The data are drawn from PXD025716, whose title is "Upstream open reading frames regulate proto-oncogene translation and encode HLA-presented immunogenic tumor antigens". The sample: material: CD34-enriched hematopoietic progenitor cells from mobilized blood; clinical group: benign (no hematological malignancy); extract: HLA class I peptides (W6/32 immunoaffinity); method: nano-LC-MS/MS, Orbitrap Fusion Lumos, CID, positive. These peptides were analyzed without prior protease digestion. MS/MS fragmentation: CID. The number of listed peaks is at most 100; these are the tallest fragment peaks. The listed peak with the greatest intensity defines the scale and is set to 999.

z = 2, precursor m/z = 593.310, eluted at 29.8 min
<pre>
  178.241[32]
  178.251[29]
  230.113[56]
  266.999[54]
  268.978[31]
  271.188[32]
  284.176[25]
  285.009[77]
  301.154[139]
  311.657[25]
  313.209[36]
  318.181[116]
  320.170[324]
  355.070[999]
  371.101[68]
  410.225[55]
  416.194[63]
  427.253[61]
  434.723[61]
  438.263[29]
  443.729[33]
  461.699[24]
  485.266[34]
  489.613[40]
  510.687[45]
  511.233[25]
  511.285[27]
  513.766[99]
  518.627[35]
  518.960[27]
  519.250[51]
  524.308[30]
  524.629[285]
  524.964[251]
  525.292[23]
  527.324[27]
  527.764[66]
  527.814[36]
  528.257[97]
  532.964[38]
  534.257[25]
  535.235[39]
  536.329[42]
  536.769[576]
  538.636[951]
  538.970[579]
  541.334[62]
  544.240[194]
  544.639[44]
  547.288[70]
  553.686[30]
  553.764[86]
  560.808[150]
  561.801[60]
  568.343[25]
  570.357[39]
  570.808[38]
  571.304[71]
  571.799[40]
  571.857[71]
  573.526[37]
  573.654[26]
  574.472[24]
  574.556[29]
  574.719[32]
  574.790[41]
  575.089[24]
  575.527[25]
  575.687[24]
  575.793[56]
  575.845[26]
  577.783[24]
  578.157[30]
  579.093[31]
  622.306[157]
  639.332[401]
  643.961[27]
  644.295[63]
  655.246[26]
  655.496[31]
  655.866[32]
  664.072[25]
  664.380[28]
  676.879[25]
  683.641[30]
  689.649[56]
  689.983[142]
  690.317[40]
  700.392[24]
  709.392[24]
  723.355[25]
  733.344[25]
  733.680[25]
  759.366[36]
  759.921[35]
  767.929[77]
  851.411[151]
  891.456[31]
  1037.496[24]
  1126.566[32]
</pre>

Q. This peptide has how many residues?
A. The peptide is 9 residues long.

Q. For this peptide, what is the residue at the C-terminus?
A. That is leucine or isoleucine (L/I).

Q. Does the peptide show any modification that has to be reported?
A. No modifications to list.

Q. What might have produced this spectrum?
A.
#1 RRNPDTQWI (99%)

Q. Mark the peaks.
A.
m/z 311.66: b5-NH3(2+)
m/z 313.21: b2
m/z 318.18: y2
m/z 320.17: b5(2+)
m/z 410.23: b3-NH3
m/z 427.25: b3
m/z 434.72: b7(2+)
m/z 519.25: b8-NH3(2+)
m/z 524.31: b4
m/z 527.76: b8(2+)
m/z 547.29: y4
m/z 622.31: b5-NH3
m/z 639.33: b5
m/z 723.36: b6-NH3
m/z 759.37: y6
m/z 851.41: b7-NH3
m/z 1037.50: b8-NH3

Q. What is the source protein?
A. Large ribosomal subunit protein eL15 (RPL15, P61313), residues 143 to 151.

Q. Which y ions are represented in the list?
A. y2, y4 and y6.